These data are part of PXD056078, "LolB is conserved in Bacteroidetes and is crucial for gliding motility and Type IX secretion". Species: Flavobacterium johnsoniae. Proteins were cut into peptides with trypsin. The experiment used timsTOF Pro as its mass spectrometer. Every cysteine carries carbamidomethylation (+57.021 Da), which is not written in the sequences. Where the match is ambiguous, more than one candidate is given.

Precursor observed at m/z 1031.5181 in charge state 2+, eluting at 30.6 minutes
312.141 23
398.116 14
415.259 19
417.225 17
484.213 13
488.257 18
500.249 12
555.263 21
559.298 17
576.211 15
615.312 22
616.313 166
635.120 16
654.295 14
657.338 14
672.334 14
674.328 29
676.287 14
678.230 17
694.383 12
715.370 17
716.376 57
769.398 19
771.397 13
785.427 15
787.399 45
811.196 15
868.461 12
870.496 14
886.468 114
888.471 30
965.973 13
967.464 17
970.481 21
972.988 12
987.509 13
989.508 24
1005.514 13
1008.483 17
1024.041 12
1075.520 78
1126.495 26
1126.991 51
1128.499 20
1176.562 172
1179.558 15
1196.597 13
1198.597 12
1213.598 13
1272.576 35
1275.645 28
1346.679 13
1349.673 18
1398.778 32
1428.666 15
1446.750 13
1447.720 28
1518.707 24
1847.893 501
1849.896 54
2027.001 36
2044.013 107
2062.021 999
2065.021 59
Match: ITPMTATAVTSTGDVGAAQNR 0.99
Formula: C84H144N26O32S; Monoisotopic mass: 2061.0161 Da; Precursor mass error: +2.7 ppm; Cleavages seen: 10 of 20; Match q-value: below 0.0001; Species: Flavobacterium johnsoniae; Measured neutral mass: 2061.022 Da; Residues the ladder does not order: I1-T2, P3-A6, S11-V15, Q19-R21
Explained peaks: 2062.021 -> prec; 1847.893 -> y(19); 1176.562 -> y(12); 616.313 -> y(6); 886.468 -> b(9); 1075.520 -> y(11); 716.376 -> b(7); 787.399 -> b(8); 1447.720 -> y(15); 1275.645 -> y(13); 615.312 -> b(6); 970.481 -> y(10)-H2O; 769.398 -> b(8)-H2O; 488.257 -> y(4); 559.298 -> y(5); 417.225 -> y(3); 1346.679 -> y(14); 965.973 -> y(20)-H2O 2+; 987.509 -> b(10); 868.461 -> b(9)-H2O